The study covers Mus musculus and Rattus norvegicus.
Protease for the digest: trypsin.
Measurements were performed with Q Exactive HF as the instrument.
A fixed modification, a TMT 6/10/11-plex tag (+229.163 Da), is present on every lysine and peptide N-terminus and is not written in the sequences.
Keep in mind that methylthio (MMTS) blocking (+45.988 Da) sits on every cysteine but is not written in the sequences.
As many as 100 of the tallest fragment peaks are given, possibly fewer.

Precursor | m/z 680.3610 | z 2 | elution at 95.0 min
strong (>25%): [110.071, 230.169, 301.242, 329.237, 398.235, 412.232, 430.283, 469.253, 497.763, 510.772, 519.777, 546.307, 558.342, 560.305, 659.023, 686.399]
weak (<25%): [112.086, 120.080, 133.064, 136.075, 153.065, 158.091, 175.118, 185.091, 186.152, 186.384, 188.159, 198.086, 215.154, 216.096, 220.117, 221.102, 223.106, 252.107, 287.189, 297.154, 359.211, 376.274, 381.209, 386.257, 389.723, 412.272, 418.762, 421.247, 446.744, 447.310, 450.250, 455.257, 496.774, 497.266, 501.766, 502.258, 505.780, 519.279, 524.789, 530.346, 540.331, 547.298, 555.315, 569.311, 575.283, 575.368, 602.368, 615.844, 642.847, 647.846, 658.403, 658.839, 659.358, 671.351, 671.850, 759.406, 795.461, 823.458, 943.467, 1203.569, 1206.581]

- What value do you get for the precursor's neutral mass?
  Evaluating 2 × (m/z − 1.00728) gives 1358.707 Da.

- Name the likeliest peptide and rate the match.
  VTQQHNTVFG
How sure: 99%
Not ruled out: none close

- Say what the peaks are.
  immonium H	110.071
immonium F	120.080
internal NT-H2O	198.086
internal NT	216.096
y2	223.106
whole tag	230.169
internal HN	252.107
a1	301.242
b1	329.237
b5²⁺	412.232
b2-H2O	412.272
b2	430.283
b6²⁺	469.253
b7-H2O²⁺	510.772
b7²⁺	519.777
a3	530.346
b3-H2O	540.331
b3	558.342
b8-H2O²⁺	560.305
b8²⁺	569.311
b9²⁺	642.847
a4	658.403
precursor-H2O²⁺	671.351
precursor-NH3²⁺	671.850
b4	686.399
a5	795.461
b5	823.458